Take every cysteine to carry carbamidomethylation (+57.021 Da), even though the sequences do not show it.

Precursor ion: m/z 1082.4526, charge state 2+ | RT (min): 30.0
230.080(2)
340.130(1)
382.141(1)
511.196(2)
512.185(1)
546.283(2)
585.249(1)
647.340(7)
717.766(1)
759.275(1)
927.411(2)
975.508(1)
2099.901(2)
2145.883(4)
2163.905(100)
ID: YM[Oxidation]AETM[Oxidation]GDEESGAITEIER (90%)
Modified residues: oxidation on M2 and oxidation on M6 | Intensity explained: 89% | Taxon: Caulobacter vibrioides | Stretches of unproven order: Y1-M2, E4-M6, G7-E10, S11-I14, E16-R19
Identified fragments:
382.14: b3+
546.28: y4+
647.34: y5+
759.28: b6+
927.41: y17++
975.51: y9+
2163.91: precursor+

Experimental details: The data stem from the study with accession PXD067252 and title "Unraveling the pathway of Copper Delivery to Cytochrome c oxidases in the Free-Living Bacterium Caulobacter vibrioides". The sample derives from Caulobacter vibrioides NA1000. The proteins had been digested by trypsin. Instrument | timsTOF Pro.